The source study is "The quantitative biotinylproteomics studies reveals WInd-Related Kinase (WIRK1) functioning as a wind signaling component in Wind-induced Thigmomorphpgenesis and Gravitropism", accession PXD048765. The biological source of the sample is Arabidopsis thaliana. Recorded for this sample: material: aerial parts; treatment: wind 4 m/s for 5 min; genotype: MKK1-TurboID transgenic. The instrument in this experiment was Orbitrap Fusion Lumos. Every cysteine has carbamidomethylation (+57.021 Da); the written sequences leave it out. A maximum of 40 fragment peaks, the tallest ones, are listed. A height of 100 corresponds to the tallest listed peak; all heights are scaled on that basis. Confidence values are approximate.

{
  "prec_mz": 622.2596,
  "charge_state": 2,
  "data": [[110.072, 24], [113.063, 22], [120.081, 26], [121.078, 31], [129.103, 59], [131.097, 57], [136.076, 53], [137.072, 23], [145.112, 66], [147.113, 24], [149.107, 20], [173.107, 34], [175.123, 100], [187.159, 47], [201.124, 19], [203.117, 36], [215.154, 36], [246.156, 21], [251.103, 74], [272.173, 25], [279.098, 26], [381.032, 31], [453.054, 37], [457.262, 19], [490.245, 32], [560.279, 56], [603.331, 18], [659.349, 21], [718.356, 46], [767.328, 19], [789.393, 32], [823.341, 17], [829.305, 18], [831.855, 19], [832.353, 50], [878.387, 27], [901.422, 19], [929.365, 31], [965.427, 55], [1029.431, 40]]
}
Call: DYSCDIAM(+15.99)PR, probability 0.99
Molecular formula: C50H78N14O19S2
Matched intensity: 27%
Cleavages seen: 6 of 9
Order taken from the database: D1-Y2, A7-M8, P9-R10
Peak assignments: {"y_2": 272.173, "y_4": 490.245, "y_5": 603.331, "y_6": 718.356, "y_7": 878.387, "y_8": 965.427, "b_2": 279.098, "y_8-CH4SO": 901.422, "a_2": 251.103, "Y immonium": 136.076}